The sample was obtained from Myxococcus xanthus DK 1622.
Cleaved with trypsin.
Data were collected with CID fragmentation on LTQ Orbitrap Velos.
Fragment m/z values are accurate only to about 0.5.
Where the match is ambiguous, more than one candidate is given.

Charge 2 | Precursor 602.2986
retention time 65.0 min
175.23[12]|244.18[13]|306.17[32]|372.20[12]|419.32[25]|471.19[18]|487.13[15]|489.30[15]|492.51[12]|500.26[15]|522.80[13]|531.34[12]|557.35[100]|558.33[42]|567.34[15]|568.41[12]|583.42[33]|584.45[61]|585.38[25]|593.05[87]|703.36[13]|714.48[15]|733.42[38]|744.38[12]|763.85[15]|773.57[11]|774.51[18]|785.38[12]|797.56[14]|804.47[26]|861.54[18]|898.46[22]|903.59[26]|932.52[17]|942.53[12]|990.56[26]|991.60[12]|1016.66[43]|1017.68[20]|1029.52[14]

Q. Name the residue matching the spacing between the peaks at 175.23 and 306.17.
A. The spacing comes out at 130.94. That corresponds to methionine (M), residue mass 131.04.

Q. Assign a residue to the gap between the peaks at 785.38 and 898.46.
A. For a gap of 113.08, the match is leucine or isoleucine (L/I), with residue mass 113.08.

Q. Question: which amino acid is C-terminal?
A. It is arginine (R).

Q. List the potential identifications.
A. AAEQAQWLMR (prob. 0.99)

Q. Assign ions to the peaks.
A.
175.23 → y1
306.17 → y2
419.32 → y3
733.42 → y5
804.47 → y6
932.52 → y7
531.34 → y8²⁺
471.19 → b5
785.38 → b7
898.46 → b8
1029.52 → b9
244.18 → a3
372.20 → a4
593.05 → precursor-H2O²⁺